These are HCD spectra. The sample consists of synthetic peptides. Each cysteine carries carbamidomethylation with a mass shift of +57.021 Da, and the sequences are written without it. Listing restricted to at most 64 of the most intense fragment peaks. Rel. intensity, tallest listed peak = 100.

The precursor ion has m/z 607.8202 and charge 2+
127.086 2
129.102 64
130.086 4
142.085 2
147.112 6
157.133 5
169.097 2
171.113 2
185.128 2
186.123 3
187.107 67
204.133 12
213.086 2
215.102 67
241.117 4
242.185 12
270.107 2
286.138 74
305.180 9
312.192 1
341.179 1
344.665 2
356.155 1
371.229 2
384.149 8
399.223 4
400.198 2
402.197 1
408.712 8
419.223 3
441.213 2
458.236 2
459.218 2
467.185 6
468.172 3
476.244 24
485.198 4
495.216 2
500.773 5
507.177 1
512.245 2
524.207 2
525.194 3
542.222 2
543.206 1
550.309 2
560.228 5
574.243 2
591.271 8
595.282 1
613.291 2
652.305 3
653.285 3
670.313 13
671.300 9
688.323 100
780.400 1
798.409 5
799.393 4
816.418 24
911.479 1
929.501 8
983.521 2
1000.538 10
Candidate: DVALKPDGNTGK
Est. probability: 99%
Modified residues: none; Molecular formula: C51H87N15O19; Explained intensity: 92%; Bonds covered: 11 of 11
Assignments: {"y7": 688.323, "b3": 286.138, "a2": 187.107, "b2": 215.102, "y1-18": 129.102, "y5": 476.244, "y8": 816.418, "y7-18": 670.313, "y2": 204.133, "internal LK": 242.185, "y10": 1000.538, "y7-17": 671.300, "y3": 305.180, "internal PDGN": 384.149, "y9": 929.501, "y6": 591.271, "y8^2+": 408.712, "y1": 147.112, "internal AL-28": 157.133, "y10^2+": 500.773, "y8-18": 798.409, "y1-17": 130.086, "b4": 399.223, "y8-17": 799.393, "internal PDGNT": 485.198, "y2-18": 186.123, "y4": 419.223, "internal AL": 185.128, "internal PD": 213.086, "y5-18": 458.236, "y7^2+": 344.665, "internal PDGNTG": 542.222, "y6-17": 574.243, "y8-17^2+": 400.198, "y5-17": 459.218, "internal PDG": 270.107, "y11^2+": 550.309, "y10-17": 983.521, "internal VA": 171.113, "a4": 371.229, "internal KPD": 341.179, "y4-17": 402.197}